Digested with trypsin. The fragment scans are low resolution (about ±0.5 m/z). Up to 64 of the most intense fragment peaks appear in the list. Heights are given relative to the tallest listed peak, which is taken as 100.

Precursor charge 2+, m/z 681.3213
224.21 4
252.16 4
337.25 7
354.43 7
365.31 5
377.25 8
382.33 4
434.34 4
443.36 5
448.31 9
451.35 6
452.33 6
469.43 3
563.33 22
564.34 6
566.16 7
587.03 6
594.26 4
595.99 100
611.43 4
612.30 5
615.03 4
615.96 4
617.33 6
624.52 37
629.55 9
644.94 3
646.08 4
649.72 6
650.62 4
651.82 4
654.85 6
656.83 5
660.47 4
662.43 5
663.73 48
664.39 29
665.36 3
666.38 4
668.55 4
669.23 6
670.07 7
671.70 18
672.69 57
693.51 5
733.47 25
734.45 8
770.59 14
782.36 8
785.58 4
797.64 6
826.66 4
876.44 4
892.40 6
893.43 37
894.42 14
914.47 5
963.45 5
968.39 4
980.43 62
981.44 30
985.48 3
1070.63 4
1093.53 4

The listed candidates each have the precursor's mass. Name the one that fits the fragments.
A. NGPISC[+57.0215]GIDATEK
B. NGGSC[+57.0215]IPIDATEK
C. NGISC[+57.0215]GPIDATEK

Candidate A: NGPISC[+57.0215]GIDATEK. Matches among the b and y ions: 14 for A, 8 for B and 7 for C.

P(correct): 99%
Fragment matches:
ion	m/z
b3-17	252.16
b4-17	365.31
y3	377.25
b4	382.33
y4	448.31
b5-18	451.35
b5-17	452.33
b5	469.43
y5	563.33
y5 iso1	564.34
y11(2+)	595.99
b6-17	612.30
y12(2+)	624.52
b7-17	669.23
precursor-18(2+)	672.69
y7	733.47
y7 iso1	734.45
b8-17	782.36
y8-17	876.44
y8	893.43
y8 iso1	894.42
b9	914.47
y9-17	963.45
b10-17	968.39
y9	980.43
y9 iso1	981.44
b10	985.48
y10	1093.53